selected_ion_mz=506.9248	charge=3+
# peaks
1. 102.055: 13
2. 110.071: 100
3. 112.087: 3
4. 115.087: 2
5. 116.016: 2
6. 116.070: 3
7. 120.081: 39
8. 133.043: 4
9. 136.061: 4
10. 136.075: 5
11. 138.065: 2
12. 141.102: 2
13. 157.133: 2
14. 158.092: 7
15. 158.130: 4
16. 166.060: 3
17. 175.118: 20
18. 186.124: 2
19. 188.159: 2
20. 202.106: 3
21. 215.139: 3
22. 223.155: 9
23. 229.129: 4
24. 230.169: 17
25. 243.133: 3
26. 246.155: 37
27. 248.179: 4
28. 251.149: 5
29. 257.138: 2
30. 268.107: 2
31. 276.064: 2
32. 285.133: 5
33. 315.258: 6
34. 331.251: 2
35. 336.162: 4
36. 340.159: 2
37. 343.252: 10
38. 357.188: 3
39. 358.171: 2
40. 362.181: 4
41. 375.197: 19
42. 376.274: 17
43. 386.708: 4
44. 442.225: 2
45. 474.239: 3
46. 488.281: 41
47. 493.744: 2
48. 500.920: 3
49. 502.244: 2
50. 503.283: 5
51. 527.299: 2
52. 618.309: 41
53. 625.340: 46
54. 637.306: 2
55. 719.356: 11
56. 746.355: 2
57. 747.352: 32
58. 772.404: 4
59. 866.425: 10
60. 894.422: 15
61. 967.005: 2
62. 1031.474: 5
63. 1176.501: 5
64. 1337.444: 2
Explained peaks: 175.118 y1 +R | 246.155 y2 +A | 375.197 y3 +Q[Deamidated] | 488.281 y4 +I | 625.340 y5 +H | 772.404 y6 +F | 386.708 y6++ | 1176.501 y9 +C[Carbamidomethyl]DE | 343.252 b1 +[TMT6plex]-I | 503.283 b2 +C[Carbamidomethyl] | 618.309 b3 +D | 747.352 b4 +E | 894.422 b5 +F | 1031.474 b6 +H | 637.306 b8++ +IQ[Deamidated] | 158.092 y1-NH3 | 229.129 y2-NH3 | 357.188 y3-H2O | 358.171 y3-NH3 | 442.225 y7-H2O++ | 315.258 a1 | 719.356 a4 | 866.425 a5 | 500.920 p-H2O+++ | 215.139 IQ[Deamidated]-CO internal | 223.155 HI-CO internal | 243.133 IQ[Deamidated] internal | 251.149 HI internal | 257.138 FH-CO internal | 276.064 C[Carbamidomethyl]D internal | 285.133 FH internal | 102.055 immonium E | 110.071 immonium H | 112.087 immonium R-NH3 | 120.081 immonium F | 133.043 immonium C(cam) | 230.169 whole tag
Peptide: [TMT6plex]-IC[Carbamidomethyl]DEFHIQ[Deamidated]AR 99%
Modified residues: a TMT 6/10/11-plex tag on the N-terminus, carbamidomethylation on C2 and deamidation on Q8 | Calculated monoisotopic mass: 1517.7500 Da | Share of listed intensity explained: 86% | Neutral mass: 1517.753 Da | Order not shown by the fragments: none

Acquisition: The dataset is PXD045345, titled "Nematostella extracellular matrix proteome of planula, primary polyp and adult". Sample from Nematostella vectensis. Sample details: material: decellularized mesoglea (extracellular matrix). Peptides were generated by digestion with trypsin. Recorded on Q Exactive.